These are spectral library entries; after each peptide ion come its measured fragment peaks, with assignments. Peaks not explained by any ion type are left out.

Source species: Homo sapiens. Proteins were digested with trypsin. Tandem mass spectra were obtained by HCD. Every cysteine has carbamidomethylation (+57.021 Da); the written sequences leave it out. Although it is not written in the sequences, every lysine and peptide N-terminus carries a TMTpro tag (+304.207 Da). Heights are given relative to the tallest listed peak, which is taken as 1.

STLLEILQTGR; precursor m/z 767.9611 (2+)
112.087 0.184 (immonium R-NH3)
158.092 0.230 (y1-NH3)
175.119 0.583 (y1)
232.140 0.139 (y2)
305.215 0.319 (cleaved tag)
316.162 0.146 (y3-NH3)
333.187 0.144 (y3)
392.248 0.176 (b1)
461.243 0.206 (y4)
493.296 0.150 (b2)
574.330 0.211 (y5)
578.385 0.102 (a3)
606.379 0.404 (b3)
687.417 0.528 (y6)
719.464 0.313 (b4)
758.955 0.158 (precursor-H2O(2+))
816.455 0.236 (y7)
848.506 1.000 (b5)
929.541 0.272 (y8)
961.592 0.462 (b6)
1042.619 0.190 (y9)
1074.679 0.136 (b7)
1143.671 0.249 (y10)
Estimated probability: 99%

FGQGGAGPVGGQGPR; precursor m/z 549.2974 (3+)
155.081 0.381 (internal GP)
175.119 0.148 (y1)
325.188 0.129 (internal AGPV)
452.285 0.372 (b1)
509.308 0.269 (b2)
571.294 1.000 (y6)
637.366 0.118 (b3)
670.361 0.386 (y7)
694.394 0.154 (b4)
751.407 0.595 (b5)
767.416 0.511 (y8)
822.437 0.111 (b6)
824.434 0.296 (y9)
879.467 0.164 (b7)
895.470 0.118 (y10)
Estimated probability: 99%

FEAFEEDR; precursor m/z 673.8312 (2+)
112.087 0.081 (immonium R-NH3)
120.081 0.257 (immonium F)
157.108 0.026 (y1-H2O)
158.092 0.137 (y1-NH3)
175.119 1.000 (y1)
273.119 0.113 (y2-NH3)
290.146 0.378 (y2)
305.215 0.073 (cleaved tag)
348.156 0.051 (y5(2+))
402.159 0.017 (y3-NH3)
406.161 0.022 (internal FEE)
419.188 0.152 (y3)
424.290 0.042 (a1)
452.284 0.086 (b1)
477.200 0.019 (internal EAFE)
548.230 0.024 (y4)
553.331 0.024 (a2)
581.326 0.130 (b2)
624.367 0.030 (a3)
652.364 0.159 (b3)
695.295 0.034 (y5)
766.334 0.156 (y6)
771.436 0.028 (a4)
799.431 0.072 (b4)
895.375 0.048 (y7)
928.470 0.047 (b5)
Estimated probability: 99%